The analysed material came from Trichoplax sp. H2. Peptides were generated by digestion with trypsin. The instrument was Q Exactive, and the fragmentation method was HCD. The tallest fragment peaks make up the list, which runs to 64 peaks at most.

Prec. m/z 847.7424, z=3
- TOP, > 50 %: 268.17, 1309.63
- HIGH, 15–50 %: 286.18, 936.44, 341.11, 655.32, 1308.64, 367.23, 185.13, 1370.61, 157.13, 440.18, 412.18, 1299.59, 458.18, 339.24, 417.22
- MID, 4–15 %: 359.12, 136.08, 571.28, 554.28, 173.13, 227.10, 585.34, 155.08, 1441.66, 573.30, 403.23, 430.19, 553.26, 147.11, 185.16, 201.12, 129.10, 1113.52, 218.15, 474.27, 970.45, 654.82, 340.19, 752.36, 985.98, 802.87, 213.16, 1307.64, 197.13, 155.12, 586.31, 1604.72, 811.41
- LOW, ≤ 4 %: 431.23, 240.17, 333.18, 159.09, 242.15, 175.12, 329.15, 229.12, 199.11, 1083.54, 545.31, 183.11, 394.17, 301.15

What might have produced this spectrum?
EGGDVIVPGLYAAGEAAC[Carbamidomethyl]ASVHGANR
Confidence: almost certain

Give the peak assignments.
internal PGL 268.17
y19++ 936.44
b4-H2O 341.11
internal IVPG 367.23
y14 1370.61
b5-H2O 440.18
y13 1299.59
b5 458.18
y4 417.22
b4 359.12
imm(Y) 136.08
b6 571.28
y5 554.28
y15 1441.66
internal PGLYAA 573.30
a5 430.19
b6-H2O 553.26
y11 1113.52
y20++ 985.98
y16++ 802.87
y16 1604.72
y8 811.41
internal PGLY 431.23
y1 175.12
internal GGDV 329.15
y22-NH3++ 1083.54

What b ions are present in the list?
b4, b5 and b6.